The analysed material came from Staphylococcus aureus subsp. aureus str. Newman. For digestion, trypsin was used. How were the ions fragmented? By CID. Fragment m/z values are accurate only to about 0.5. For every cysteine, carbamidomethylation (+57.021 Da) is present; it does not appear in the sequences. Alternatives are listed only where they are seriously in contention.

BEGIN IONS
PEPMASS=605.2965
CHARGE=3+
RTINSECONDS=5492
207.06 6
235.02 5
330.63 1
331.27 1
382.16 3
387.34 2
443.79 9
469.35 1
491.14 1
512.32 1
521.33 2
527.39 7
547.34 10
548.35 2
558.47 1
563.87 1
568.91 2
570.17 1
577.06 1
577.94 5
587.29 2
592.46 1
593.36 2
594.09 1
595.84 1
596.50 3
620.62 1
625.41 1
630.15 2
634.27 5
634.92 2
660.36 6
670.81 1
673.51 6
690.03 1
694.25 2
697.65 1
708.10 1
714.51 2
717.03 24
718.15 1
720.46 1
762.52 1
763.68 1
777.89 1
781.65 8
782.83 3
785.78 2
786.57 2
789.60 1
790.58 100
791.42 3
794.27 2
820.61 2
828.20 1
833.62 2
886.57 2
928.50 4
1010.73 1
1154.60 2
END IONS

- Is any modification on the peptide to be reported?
  The answer is no.

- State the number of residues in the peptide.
  It contains 15 residues.

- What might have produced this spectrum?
  1. SFFSSKEDPELCVLR: confident

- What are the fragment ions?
  - 207.06: a2
- 235.02: b2
- 382.16: b3
- 443.79: y7^2
- 527.39: y13^3
- 547.34: y4
- 548.35: y4 isotope
- 577.94: b10^2
- 634.27: b11^2
- 660.36: y5
- 673.51: y11^2
- 714.51: b12^2
- 717.03: y12^2
- 790.58: y13^2
- 820.61: b14^2
- 928.50: b8

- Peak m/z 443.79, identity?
  Identity of m/z 443.79: y7^2 - the last 7 residues (PELCVLR), charge 2+.

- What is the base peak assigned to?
  That's y13^2 at m/z 790.58, in other words the last 13 residues (FSSKEDPELCVLR), charge 2+.

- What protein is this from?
  Pyridoxamine 5'-phosphate oxidase N-terminal domain-containing protein (NWMN_2282, A0A0H3KET0), residues 104 to 118.

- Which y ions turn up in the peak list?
  y4, y5, y7, y11, y12 and y13.